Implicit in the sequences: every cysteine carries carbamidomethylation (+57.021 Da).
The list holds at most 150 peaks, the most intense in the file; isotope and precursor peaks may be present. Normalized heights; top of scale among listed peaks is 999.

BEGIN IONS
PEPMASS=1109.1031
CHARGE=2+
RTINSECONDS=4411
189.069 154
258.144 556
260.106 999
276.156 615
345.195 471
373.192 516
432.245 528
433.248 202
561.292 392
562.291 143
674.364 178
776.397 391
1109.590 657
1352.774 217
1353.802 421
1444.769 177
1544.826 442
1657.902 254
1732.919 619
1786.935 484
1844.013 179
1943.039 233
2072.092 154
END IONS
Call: MGAIISYEPNRVIVIEGVEK
Certainty: 90%
Not ruled out: nothing close
Modifications: none
Calculated mass: 2216.1875 Da
Order taken from the database: M1-G2, I5-E8, P9-I13, G17-V18, E19-K20
Matched peaks:
189.069  b2
258.144  y2-H2O
260.106  b3
276.156  y2
345.195  a4
373.192  b4
432.245  y4
433.248  y4 iso1
561.292  y5
562.291  y5 iso1
674.364  y6
1352.774  y12
1444.769  b13

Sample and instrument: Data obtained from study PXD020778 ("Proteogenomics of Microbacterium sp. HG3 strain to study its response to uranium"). Sample origin: Microbacterium sp. Experimental condition: strain: HG3. enzyme=trypsin. Data acquired on Q Exactive HF.